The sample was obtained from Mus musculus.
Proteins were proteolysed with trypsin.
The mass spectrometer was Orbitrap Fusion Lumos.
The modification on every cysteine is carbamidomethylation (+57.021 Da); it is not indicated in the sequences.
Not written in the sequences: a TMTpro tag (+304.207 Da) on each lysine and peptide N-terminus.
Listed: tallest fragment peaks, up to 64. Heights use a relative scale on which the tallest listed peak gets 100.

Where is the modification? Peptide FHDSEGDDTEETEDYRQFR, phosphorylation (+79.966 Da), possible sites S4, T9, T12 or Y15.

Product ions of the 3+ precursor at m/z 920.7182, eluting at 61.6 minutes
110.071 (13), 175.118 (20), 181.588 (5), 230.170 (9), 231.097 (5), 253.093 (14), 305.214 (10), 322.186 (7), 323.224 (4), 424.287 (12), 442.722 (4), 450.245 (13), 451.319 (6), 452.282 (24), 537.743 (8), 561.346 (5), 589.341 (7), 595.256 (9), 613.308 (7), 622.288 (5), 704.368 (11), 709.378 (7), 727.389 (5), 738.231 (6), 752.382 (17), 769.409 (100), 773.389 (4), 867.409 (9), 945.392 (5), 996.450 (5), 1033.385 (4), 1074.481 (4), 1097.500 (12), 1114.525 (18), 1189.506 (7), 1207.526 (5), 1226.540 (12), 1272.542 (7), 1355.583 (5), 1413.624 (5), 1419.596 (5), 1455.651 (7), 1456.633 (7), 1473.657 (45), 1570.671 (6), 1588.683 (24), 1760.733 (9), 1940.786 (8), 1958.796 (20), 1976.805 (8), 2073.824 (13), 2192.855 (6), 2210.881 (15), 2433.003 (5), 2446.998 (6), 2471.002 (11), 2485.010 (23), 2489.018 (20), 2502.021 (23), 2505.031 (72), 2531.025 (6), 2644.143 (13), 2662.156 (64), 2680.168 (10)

Supporting ion data: y11 at 1473.657, y12 at 1588.683 and y14 at 1760.733. Fit: S4, not T9. Take y8 at 1114.525, y11 at 1473.657 and y12 at 1588.683: this evidence fits S4 and not T12. Looking at y5 at 769.409, y11 at 1473.657 and y12 at 1588.683, the match is with S4, not with Y15. The modified site is S4, giving FHDS[Phospho]EGDDTEETEDYRQFR.

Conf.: 0.99
Fragment assignments: H immonium 110.071 | y1 175.118 | internal TE 231.097 | internal HD 253.093 | whole tag 305.214 | y2 322.186 | a1 424.287 | y6++ 442.722 | y3 450.245 | b1 452.282 | b7-H3PO4++ 537.743 | a2 561.346 | b2 589.341 | b8-H3PO4++ 595.256 | y9++ 622.288 | b3 704.368 | y5-NH3 752.382 | y5 769.409 | b4-H3PO4 773.389 | y6-NH3 867.409 | y15++ 945.392 | y7-NH3 996.450 | b7-H3PO4 1074.481 | y8-NH3 1097.500 | y8 1114.525 | b8-H3PO4 1189.506 | y9-NH3 1226.540 | y10-NH3 1355.583 | b10-H3PO4 1419.596 | y11-H2O 1455.651 | y11-NH3 1456.633 | y11 1473.657 | y12-H2O 1570.671 | y12 1588.683 | y14 1760.733 | y16-H3PO4 1958.796 | y17-H3PO4 2073.824 | y18-H3PO4 2210.881